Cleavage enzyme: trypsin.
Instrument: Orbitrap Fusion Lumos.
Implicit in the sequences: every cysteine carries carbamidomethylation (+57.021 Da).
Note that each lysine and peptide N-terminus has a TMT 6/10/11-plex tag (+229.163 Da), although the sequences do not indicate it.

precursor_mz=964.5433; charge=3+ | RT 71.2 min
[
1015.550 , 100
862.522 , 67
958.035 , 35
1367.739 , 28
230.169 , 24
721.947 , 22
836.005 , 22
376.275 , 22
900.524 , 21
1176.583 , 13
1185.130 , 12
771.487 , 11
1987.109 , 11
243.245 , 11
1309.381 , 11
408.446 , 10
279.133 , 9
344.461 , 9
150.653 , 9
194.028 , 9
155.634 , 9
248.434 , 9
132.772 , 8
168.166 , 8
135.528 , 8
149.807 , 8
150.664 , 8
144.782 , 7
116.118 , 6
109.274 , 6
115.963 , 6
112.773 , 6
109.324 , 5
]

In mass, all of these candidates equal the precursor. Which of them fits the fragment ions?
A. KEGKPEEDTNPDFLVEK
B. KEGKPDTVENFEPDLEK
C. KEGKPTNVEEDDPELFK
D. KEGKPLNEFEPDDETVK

C
Count the b and y ions that match: 1 for A, 1 for B, 9 for C and 1 for D.

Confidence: 99%
Fragment matches: whole tag (230.169), y1 (376.275), b7(2+) (721.947), b8(2+) (771.487), b9(2+) (836.005), y5 (862.522), b10(2+) (900.524), b11(2+) (958.035), b12(2+) (1015.550), b15(2+) (1185.130)